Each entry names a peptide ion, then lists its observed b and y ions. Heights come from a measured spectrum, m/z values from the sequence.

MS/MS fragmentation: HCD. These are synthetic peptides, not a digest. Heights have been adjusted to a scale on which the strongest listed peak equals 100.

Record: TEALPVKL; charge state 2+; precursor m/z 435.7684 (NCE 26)
132.102	4 = y1
228.663	3 = y4^2
231.098	95 = b2
260.197	35 = y2
302.135	67 = b3
359.265	3 = y3
415.219	10 = b4
456.318	100 = y4
512.271	3 = b5
569.402	21 = y5
611.340	3 = b6
640.439	78 = y6
769.482	8 = y7

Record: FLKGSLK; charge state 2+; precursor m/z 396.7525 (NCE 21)
147.113	21 = y1
260.197	2 = y2
261.160	25 = b2
266.676	8 = y5^2
323.218	11 = y6^2
347.229	1 = y3
389.255	1 = b3
404.250	31 = y4
446.276	1 = b4
532.345	100 = y5
645.429	21 = y6
646.392	15 = b6

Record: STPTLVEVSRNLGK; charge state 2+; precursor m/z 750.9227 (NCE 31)
147.113	4 = y1
189.087	4 = b2
204.134	7 = y2
317.218	2 = y3
387.187	3 = b4
500.271	2 = b5
557.833	5 = y10^2
587.362	3 = y5
599.340	1 = b6
608.356	4 = y11^2
656.883	100 = y12^2
674.394	8 = y6
707.407	2 = y13^2
773.463	10 = y7
902.505	22 = y8
1001.574	22 = y9
1070.584	1 = b10
1114.658	7 = y10
1215.706	5 = y11
1297.711	2 = b12
1312.758	6 = y12
1354.733	2 = b13

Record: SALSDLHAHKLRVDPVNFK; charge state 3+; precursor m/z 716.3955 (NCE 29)
147.113	79 = y1
159.076	47 = b2
272.160	24 = b3
294.181	37 = y2
359.193	11 = b4
408.224	21 = y3
474.219	16 = b5
587.304	11 = b6
604.345	100 = y5
676.893	24 = y11^2
712.412	42 = y12^2
772.421	84 = b14^2
780.942	53 = y13^2
795.400	13 = b8
837.484	39 = y14^2
870.481	21 = b16^2
894.997	37 = y15^2
927.503	63 = b17^2
938.513	87 = y16^2
974.542	13 = y8
995.055	34 = y17^2
1001.037	21 = b18^2